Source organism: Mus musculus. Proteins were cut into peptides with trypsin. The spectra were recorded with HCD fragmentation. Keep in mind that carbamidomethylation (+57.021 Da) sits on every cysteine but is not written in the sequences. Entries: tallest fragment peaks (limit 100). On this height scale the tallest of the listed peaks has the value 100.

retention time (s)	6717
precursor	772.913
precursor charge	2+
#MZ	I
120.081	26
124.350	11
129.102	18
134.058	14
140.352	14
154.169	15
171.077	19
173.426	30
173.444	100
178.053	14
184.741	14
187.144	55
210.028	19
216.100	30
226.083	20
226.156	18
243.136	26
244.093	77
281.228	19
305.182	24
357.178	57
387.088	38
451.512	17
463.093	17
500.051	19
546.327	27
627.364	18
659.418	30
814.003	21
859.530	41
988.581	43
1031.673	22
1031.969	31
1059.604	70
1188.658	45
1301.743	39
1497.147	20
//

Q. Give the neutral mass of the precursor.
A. Result 1543.811 Da; calc: (m/z − 1.00728) × 2.

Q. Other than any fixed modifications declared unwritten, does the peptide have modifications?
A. No.

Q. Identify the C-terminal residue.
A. Lysine (K).

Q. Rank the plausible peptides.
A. NELEAESLLLQSAK [secure, 99%]

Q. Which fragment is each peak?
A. 129.102: y1-H2O; 216.100: a2; 226.083: b2-H2O; 243.136: internal EL; 244.093: b2; 305.182: y3; 357.178: b3; 546.327: y5; 659.418: y6; 859.530: y8; 988.581: y9; 1059.604: y10; 1188.658: y11; 1301.743: y12

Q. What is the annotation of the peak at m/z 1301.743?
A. m/z 1301.743 is assigned as y12, that is, the last 12 residues (LEAESLLLQSAK), charge 1+.